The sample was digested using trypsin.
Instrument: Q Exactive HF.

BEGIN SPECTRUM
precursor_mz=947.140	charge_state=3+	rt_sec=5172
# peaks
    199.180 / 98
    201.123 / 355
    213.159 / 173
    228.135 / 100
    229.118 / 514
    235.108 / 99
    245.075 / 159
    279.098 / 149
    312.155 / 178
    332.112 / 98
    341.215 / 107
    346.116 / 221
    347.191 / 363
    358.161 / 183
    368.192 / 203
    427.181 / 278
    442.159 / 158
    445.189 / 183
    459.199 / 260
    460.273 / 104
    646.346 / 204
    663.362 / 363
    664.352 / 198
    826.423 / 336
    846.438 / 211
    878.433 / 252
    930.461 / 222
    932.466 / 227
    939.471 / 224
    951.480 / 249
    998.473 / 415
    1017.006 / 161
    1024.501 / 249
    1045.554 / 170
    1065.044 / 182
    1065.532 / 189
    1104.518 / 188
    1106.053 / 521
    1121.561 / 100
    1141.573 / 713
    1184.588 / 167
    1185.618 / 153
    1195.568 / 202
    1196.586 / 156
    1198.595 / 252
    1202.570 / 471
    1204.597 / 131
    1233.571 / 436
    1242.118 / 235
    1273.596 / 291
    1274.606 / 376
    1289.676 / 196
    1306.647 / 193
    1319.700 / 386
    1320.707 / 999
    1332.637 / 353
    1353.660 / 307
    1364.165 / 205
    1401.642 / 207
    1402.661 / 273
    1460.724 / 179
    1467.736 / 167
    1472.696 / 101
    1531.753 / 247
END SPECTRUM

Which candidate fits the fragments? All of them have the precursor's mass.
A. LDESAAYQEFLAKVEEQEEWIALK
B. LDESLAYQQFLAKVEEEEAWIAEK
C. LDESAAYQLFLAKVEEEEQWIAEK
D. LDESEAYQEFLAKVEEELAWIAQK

Answer: B, LDESLAYQQFLAKVEEEEAWIAEK. Count of matched b and y ions: 5 for A, 16 for B, 7 for C and 3 for D.

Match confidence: 99%
Annotated peaks: y3 at 347.191, y4 at 460.273, y5 at 646.346, y7 at 846.438, y9 at 1104.518, y10 at 1233.571, y11 at 1332.637, y12 at 1460.724, y13 at 1531.753, y17^2 at 1024.501, y18^2 at 1106.053, y19^2 at 1141.573, b2 at 229.118, b3 at 358.161, b4 at 445.189, b10 at 1195.568, y16-H2O^2 at 951.480, b4-H2O at 427.181, a2 at 201.123